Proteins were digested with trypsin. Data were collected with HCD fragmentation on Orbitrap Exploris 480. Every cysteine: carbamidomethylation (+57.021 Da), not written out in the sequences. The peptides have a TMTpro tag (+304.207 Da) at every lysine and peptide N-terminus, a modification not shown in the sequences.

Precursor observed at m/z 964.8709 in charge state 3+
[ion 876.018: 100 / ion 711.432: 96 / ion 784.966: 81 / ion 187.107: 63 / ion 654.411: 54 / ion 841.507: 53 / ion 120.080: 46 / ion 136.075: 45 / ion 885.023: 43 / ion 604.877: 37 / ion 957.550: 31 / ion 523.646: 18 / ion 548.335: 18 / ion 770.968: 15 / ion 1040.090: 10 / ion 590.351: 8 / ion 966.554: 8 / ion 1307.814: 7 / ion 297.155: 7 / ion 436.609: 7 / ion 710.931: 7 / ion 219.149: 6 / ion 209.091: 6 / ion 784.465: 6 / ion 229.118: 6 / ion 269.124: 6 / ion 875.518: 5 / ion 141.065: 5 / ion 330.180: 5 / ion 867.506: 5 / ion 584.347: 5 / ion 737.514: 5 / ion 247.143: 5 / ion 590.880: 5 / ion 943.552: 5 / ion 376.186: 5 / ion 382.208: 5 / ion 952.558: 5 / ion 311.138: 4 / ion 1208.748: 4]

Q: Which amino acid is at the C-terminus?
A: Residue: alanine (A).

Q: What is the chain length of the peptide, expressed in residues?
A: 21 residues in total.

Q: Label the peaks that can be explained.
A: y2 +PA at 187.107, b1 +K at 737.514, b5++ at 548.335, b6 +L at 1208.748, b6++ at 604.877, b7 +V at 1307.814, b7++ at 654.411, b8++ +N at 711.432, b9++ +F at 784.966, b10++ +L at 841.507, b11++ +S at 885.023, b12++ +Y at 966.554, b13++ +F at 1040.090, y3-H2O at 297.155, b11-H2O++ at 876.018, b12-H2O++ at 957.550, int(FV-CO) at 219.149, int(VE) at 229.118, int(FV) at 247.143, int(YF) at 311.138, int(FVE) at 376.186, immonium F at 120.080, immonium Y at 136.075

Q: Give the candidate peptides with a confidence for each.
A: KAGTELVNFLSYFVELGTQPA
Conf.: high

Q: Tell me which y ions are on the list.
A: y2.